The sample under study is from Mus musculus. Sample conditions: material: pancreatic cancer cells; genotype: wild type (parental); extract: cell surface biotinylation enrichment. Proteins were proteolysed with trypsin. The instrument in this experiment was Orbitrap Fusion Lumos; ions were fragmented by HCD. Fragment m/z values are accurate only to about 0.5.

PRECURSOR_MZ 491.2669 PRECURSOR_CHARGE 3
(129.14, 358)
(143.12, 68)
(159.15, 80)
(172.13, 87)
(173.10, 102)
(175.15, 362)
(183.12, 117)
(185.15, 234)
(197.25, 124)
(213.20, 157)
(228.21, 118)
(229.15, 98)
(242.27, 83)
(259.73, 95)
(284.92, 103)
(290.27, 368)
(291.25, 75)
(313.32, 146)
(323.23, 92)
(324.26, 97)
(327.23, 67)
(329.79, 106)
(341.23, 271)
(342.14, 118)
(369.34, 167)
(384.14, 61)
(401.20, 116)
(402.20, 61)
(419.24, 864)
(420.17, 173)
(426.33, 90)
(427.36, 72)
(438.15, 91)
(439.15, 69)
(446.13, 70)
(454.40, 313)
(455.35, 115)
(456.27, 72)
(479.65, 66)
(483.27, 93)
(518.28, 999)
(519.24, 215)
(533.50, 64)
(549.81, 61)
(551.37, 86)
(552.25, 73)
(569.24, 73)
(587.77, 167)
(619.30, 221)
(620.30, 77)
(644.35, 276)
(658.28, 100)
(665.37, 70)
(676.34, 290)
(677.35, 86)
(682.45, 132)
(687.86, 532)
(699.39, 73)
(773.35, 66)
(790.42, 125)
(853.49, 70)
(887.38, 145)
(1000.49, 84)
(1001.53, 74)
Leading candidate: KLVINGGNGTVEDR
ID confidence: 99%
Chemical formula: C61H106N20O22 | Explained intensity: 58% | Bonds covered: 11 of 13 | Protein match: CD44 antigen (Cd44, P15379) | Location: 717-730 | Taxon: Mus musculus | Stretches of unproven order: K1-L2
Marked peaks:
- y1, 175.15
- b2, 242.27
- y4(2+), 259.73
- b5(2+), 284.92
- y2, 290.27
- a3 or b6(2+), 313.32
- b3-H2O, 323.23
- b3-NH3, 324.26
- b3, 341.23
- y3-H2O, 401.20
- y3, 419.24
- y3 13C, 420.17
- a4, 426.33
- b4, 454.40
- b4 13C, 455.35
- y4, 518.28
- y4 13C, 519.24
- b5-NH3, 551.37
- y5, 619.30
- y5 13C, 620.30
- y6, 676.34
- y6 13C, 677.35
- b7, 682.45
- y7-NH3, 773.35
- y7, 790.42
- b9, 853.49
- y9-NH3, 887.38
- y10-H2O, 1000.49